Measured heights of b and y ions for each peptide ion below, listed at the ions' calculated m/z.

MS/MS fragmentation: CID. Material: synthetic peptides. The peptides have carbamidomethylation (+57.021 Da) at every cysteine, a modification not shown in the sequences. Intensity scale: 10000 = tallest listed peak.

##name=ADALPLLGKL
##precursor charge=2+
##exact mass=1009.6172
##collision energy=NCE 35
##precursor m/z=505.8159
|mass/charge|I(rel)|assignment|
|-----|-----|-----|
|187.071|395|b2|
|258.108|1842|b3|
|260.197|395|y2|
|317.218|1316|y3|
|320.723|395|y6++|
|371.193|2896|b4|
|412.784|132|y8++|
|430.302|526|y4|
|440.269|395|b9++|
|470.297|263|y9++|
|581.329|789|b6|
|640.439|10000|y6|
|694.413|1578|b7|
|751.435|658|b8|
|753.523|789|y7|
|824.560|1184|y8|
|879.530|1053|b9|

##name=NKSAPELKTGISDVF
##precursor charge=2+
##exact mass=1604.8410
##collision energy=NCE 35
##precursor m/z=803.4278
|mass/charge|I(rel)|assignment|
|-----|-----|-----|
|243.145|400|b2|
|265.155|300|y2|
|330.177|500|b3|
|380.182|100|y3|
|401.214|2100|b4|
|433.735|900|y8++|
|467.214|300|y4|
|490.277|4199|y9++|
|498.267|200|b5|
|513.783|100|b10++|
|554.798|200|y10++|
|570.325|200|b11++|
|580.298|100|y5|
|603.324|400|y11++|
|613.841|400|b12++|
|627.310|800|b6|
|637.319|500|y6|
|638.843|10000|y12++|
|671.354|4700|b13++|
|682.359|300|y13++|
|720.888|6602|b14++|
|738.367|900|y7|
|740.394|2100|b7|
|746.406|800|y14++|
|866.462|1300|y8|
|868.489|1200|b8|
|969.536|500|b9|
|979.546|1400|y9|
|1026.558|300|b10|
|1108.589|300|y10|
|1139.642|1801|b11|
|1205.641|7002|y11|
|1226.674|100|b12|
|1276.678|1500|y12|
|1341.701|300|b13|
|1363.710|2600|y13|

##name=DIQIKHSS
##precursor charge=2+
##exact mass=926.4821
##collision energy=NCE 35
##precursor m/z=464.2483
|mass/charge|I(rel)|assignment|
|-----|-----|-----|
|193.082|1600|y2|
|229.118|3601|b2|
|229.622|600|y4++|
|330.141|2600|y3|
|350.193|5801|y6++|
|357.177|5000|b3|
|368.211|1600|b6++|
|406.735|10000|y7++|
|411.727|9199|b7++|
|458.236|3999|y4|
|470.261|600|b4|
|571.320|6001|y5|
|699.378|6001|y6|
|735.415|800|b6|

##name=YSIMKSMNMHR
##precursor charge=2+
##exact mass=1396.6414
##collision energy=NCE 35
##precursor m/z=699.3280
|mass/charge|I(rel)|assignment|
|-----|-----|-----|
|251.103|500|b2|
|312.178|400|y2|
|344.655|200|y5++|
|355.681|200|b6++|
|364.187|1100|b3|
|388.171|200|y6++|
|421.201|400|b7++|
|443.218|800|y3|
|452.218|1000|y7++|
|478.222|200|b8++|
|495.227|1200|b4|
|517.738|2400|y8++|
|543.743|300|b9++|
|557.261|1200|y4|
|574.280|2500|y9++|
|612.272|500|b10++|
|617.796|2100|y10++|
|623.322|500|b5|
|688.302|1899|y5|
|710.354|400|b6|
|775.334|10000|y6|
|841.395|500|b7|
|903.429|4800|y7|
|955.438|500|b8|
|1034.469|2900|y8|
|1086.478|500|b9|
|1147.553|300|y9|
|1223.537|1700|b10|

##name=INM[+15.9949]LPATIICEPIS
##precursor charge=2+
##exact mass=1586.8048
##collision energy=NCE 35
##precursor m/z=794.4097
|mass/charge|I(rel)|assignment|
|-----|-----|-----|
|316.187|1100|y3|
|375.170|700|b3|
|445.229|600|y4|
|488.254|3000|b4|
|585.307|500|b5|
|605.260|2800|y5|
|656.344|1500|b6|
|718.344|10000|y6|
|757.391|2600|b7|
|831.428|2000|y7|
|870.475|9399|b8|
|932.476|1300|y8|
|983.559|3201|b9|
|1003.513|100|y9|
|1100.566|3701|y10|
|1143.590|1100|b10|
|1213.650|100|y11|
|1272.633|1899|b11|

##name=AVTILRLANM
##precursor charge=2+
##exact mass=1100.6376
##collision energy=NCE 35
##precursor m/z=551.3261
|mass/charge|I(rel)|assignment|
|-----|-----|-----|
|171.113|1000|b2|
|264.101|3701|y2|
|272.160|300|b3|
|327.719|900|b6++|
|335.138|600|y3|
|384.261|200|b7++|
|385.245|500|b4|
|415.749|1600|y7++|
|419.779|1100|b8++|
|448.222|1100|y4|
|466.273|2100|y8++|
|476.801|4800|b9++|
|498.329|1200|b5|
|515.807|700|y9++|
|604.324|1500|y5|
|654.430|1600|b6|
|717.408|2200|y6|
|767.514|1600|b7|
|830.492|700|y7|
|838.551|10000|b8|
|931.539|1899|y8|
|952.594|4099|b9|

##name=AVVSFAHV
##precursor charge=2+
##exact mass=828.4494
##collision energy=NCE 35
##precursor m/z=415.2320
|mass/charge|I(rel)|assignment|
|-----|-----|-----|
|171.113|3401|b2|
|255.145|100|y2|
|270.181|1400|b3|
|326.182|800|y3|
|330.179|1600|y6++|
|357.213|800|b4|
|379.713|200|y7++|
|473.251|900|y4|
|504.282|300|b5|
|560.283|3501|y5|
|659.351|10000|y6|
|712.378|200|b7|

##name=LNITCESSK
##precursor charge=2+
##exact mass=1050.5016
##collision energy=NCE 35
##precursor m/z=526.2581
|mass/charge|I(rel)|assignment|
|-----|-----|-----|
|228.134|5298|b2|
|234.145|200|y2|
|321.177|500|y3|
|341.218|1801|b3|
|412.695|500|y7++|
|442.266|700|b4|
|450.219|500|y4|
|469.716|300|y8++|
|602.297|200|b5|
|610.250|3301|y5|
|711.298|10000|y6|
|731.339|300|b6|
|818.371|200|b7|
|824.382|8501|y7|
|905.403|100|b8|
|938.425|900|y8|

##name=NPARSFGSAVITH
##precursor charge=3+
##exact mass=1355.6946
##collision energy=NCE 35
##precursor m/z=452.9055
|mass/charge|I(rel)|assignment|
|-----|-----|-----|
|156.077|715|y1|
|185.608|238|y3++|
|212.103|476|b2|
|235.142|1191|y4++|
|257.124|715|y2|
|270.661|476|y5++|
|314.177|1667|y6++|
|337.174|1191|b6++|
|342.687|715|y7++|
|365.685|953|b7++|
|370.208|4765|y3|
|409.201|10000|b8++|
|439.241|1667|b4|
|444.720|4048|b9++|
|469.277|4286|y4|
|494.254|1191|b10++|
|526.273|476|b5|
|537.788|1905|y10++|
|540.314|2382|y5|
|550.796|715|b11++|
|573.307|3573|y11++|
|601.320|238|b12++|
|621.833|1667|y12++|
|627.346|1430|y6|
|673.342|715|b6|
|684.367|1905|y7|
|730.363|476|b7|
|817.395|476|b8|
|888.432|476|b9|

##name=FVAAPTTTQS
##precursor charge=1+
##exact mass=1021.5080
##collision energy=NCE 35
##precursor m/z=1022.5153
|mass/charge|I(rel)|assignment|
|-----|-----|-----|
|389.218|100|b4|
|436.204|200|y4|
|587.319|500|b6|
|634.304|10000|y6|
|688.366|1100|b7|
|705.341|4600|y7|
|776.378|2000|y8|
|875.447|300|y9|

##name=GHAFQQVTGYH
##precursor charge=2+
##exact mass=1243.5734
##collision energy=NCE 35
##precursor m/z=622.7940
|mass/charge|I(rel)|assignment|
|-----|-----|-----|
|195.088|3000|b2|
|266.125|3401|b3|
|319.140|700|y2|
|376.162|2100|y3|
|384.693|200|b7++|
|413.193|1500|b4|
|463.728|200|b9++|
|477.209|4299|y4|
|490.235|500|y8++|
|525.754|300|y9++|
|541.252|2000|b5|
|545.259|300|b10++|
|576.278|2400|y5|
|594.283|1300|y10++|
|669.310|1500|b6|
|704.336|1500|y6|
|768.379|3301|b7|
|832.395|2200|y7|
|869.426|2100|b8|
|926.448|700|b9|
|979.463|6699|y8|
|1050.500|10000|y9|
|1089.511|4399|b10|

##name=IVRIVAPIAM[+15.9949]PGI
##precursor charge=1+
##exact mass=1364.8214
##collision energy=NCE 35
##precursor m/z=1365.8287
|mass/charge|I(rel)|assignment|
|-----|-----|-----|
|482.345|1731|b4|
|581.413|2307|b5|
|652.450|4807|b6|
|714.385|2307|y7|
|785.423|1731|y8|
|862.587|2886|b8|
|933.624|5576|b9|
|1080.660|5000|b10|
|1153.676|2693|y11|
|1234.734|2307|b12|
|1252.745|10000|y12|